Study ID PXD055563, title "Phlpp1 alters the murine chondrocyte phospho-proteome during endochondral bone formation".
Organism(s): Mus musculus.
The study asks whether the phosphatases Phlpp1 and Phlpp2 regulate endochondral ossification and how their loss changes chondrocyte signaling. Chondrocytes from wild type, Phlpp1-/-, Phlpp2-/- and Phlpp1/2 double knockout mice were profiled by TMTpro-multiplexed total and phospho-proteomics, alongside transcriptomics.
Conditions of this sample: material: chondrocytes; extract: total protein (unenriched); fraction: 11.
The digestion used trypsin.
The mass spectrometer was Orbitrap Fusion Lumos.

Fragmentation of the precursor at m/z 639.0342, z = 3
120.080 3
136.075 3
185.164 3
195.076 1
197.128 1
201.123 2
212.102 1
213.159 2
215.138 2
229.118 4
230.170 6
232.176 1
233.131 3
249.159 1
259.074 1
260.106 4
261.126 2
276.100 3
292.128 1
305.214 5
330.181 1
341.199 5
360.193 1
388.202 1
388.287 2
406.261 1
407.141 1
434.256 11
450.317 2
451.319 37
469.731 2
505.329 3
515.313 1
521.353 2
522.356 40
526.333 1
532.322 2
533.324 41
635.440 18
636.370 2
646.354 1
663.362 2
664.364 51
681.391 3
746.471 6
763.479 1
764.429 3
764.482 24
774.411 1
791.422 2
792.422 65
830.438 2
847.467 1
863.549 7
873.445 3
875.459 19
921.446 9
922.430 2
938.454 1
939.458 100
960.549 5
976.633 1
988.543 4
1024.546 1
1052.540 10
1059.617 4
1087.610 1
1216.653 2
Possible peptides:
1. [TMTpro]-EVMQM[Oxidation]LVELAK[TMTpro], probability 99%
Elemental formula: C72[13C]14H149N15[15N]4O24S2
Precursor mass error: -0.4 ppm
Matched intensity: 88%
Backbone bonds with an ion: 10 of 10
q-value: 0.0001
Residues the ladder does not order: none
Matched peaks: b5 at 939.458, b4 at 792.422, b3 at 664.364, b2 at 533.324, y2 at 522.356, y1 at 451.319, y4 at 764.482, b5-CH4SO at 875.459, y3 at 635.440, b1 at 434.256, b6 at 1052.540, b5-H2O at 921.446, y5 at 863.549, y4-H2O at 746.471, intact tag at 305.214, int(MQ) at 260.106, int(VE) at 229.118, b6-CH4SO at 988.543, int(M[Oxidation]L-CO) at 233.131, int(QM[Oxidation]) at 276.100, a4 at 764.429, int(LV-CO) at 185.164, a2 at 505.329, int(M[Oxidation]L) at 261.126, a3 at 636.370, int(LV) at 213.159, int(VE-CO) at 201.123, b8-CH4SO at 1216.653, b5-NH3 at 922.430, int(M[Oxidation]LV) at 360.193, b3-H2O at 646.354, b4-H2O at 774.411, b7-CH4SO at 1087.610, b2-H2O at 515.313, int(MQM[Oxidation]) at 407.141, a1 at 406.261, y6 at 976.633, a6 at 1024.546